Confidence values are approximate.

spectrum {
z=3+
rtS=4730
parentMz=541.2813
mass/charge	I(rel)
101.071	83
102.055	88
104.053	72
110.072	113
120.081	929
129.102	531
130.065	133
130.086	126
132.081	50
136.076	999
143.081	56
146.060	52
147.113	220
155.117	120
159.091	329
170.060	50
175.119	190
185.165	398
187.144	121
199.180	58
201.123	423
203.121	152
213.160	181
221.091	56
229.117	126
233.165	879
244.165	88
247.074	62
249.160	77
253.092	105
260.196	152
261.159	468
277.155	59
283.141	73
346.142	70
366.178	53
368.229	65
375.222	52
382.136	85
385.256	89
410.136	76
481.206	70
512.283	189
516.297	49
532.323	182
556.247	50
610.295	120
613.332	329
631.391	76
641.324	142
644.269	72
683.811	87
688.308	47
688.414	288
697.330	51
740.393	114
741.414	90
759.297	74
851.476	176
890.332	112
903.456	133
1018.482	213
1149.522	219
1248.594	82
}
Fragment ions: 147.113 y1 +K, 260.196 y2 +L, 375.222 y3 +D, 512.283 y4 +H, 641.324 y5 +E, 740.393 y6 +V, 903.456 y7 +Y, 1018.482 y8 +D, 1149.522 y9 +M, 1248.594 y10 +V, 261.159 b2 +IF, 129.102 y1-H2O, 130.086 y1-NH3, 233.165 a2, 185.165 int IV-CO, 201.123 int VE-CO, 213.160 int IV, 229.117 int VE, 247.074 int MD, 253.092 int HD, 346.142 int VMD, 366.178 int VEH, 382.136 int EHD, 410.136 int MDY, 481.206 int VEHD, 102.055 imm(E), 104.053 imm(M), 110.072 imm(H), 120.081 imm(F), 136.076 imm(Y)
Rank 1: IFIVMDYVEHDLK
Conf.: 0.99
Modifications: none
Chemical formula: C76H116N16O21S
Monoisotopic mass: 1620.8222 Da
Precursor error: -0.1 ppm
Matched intensity: 67%
Backbone bonds with an ion: 11 of 12
Source protein: Serine/threonine-protein kinase PITSLRE (Pitslre, Q9VPC0)
Position in protein: 632-644
Protein's organism: Drosophila melanogaster
Measured neutral mass: 1620.822 Da
Order not shown by the fragments: I1-F2

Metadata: Organism of origin: Drosophila melanogaster. Proteins were proteolysed with trypsin. Instrument used: Q Exactive. Fragmentation used: HCD.